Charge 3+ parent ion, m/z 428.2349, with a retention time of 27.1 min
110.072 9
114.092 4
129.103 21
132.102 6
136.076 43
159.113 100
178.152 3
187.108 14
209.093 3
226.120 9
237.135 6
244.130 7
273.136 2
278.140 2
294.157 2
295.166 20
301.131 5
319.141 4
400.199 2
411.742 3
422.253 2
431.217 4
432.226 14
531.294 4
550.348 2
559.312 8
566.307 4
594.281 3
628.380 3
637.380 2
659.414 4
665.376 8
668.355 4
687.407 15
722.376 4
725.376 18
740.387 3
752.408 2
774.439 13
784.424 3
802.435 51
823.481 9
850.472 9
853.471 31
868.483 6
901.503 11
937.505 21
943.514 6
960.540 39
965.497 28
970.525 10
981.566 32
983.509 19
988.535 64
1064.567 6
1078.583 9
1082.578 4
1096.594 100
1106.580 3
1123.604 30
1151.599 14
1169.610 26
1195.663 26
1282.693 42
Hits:
1. SVDKKGHVHYL - confident, 99%
PTMs: none
Elemental formula: C58H91N17O16
Theoretical neutral mass: 1281.6830 Da
Intensity explained: 68%
Cleavages seen: 10 of 10
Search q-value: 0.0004
Source protein: Chromodomain-helicase-DNA-binding protein 4 (CHD4, Q14839)
Measured neutral mass: 1281.683 Da
Order not fixed by the main ion series: none
Explained peaks:
110.072 9 immonium H
114.092 4 y1-H2O
129.103 21 unknown
132.102 6 y1
136.076 43 immonium Y
159.113 100 a2
178.152 3 unknown
187.108 14 b2
209.093 3 unknown
226.120 9 unknown
237.135 6 int(HV)
244.130 7 int(DK)
273.136 2 int(HY-CO)
278.140 2 unknown
294.157 2 int(GHV)
295.166 20 y2
301.131 5 int(HY)
319.141 4 unknown
400.199 2 int(VHY)
411.742 3 unknown
422.253 2 int(KGHV)
431.217 4 int(GHVH)
432.226 14 y3
531.294 4 y4
550.348 2 unknown
559.312 8 unknown
566.307 4 unknown
594.281 3 unknown
628.380 3 unknown
637.380 2 unknown
659.414 4 unknown
665.376 8 unknown
668.355 4 y5
687.407 15 unknown
722.376 4 unknown
725.376 18 y6
740.387 3 unknown
752.408 2 b7
774.439 13 unknown
784.424 3 unknown
802.435 51 unknown
823.481 9 unknown
850.472 9 unknown
853.471 31 y7
868.483 6 unknown
901.503 11 unknown
937.505 21 unknown
943.514 6 unknown
960.540 39 a9
965.497 28 unknown
970.525 10 b9-H2O
981.566 32 y8
983.509 19 unknown
988.535 64 b9
1064.567 6 unknown
1078.583 9 y9-H2O
1082.578 4 unknown
1096.594 100 y9
1106.580 3 unknown
1123.604 30 a10
1151.599 14 b10
1169.610 26 unknown
1195.663 26 y10
1282.693 42 prec

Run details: Sample source (organism): Homo sapiens. Experimental condition: strain: HCT116; material: colon cancer cells. Was there a digestion step? No, the peptides were measured without protease treatment. Instrument for these spectra: Orbitrap Fusion Lumos.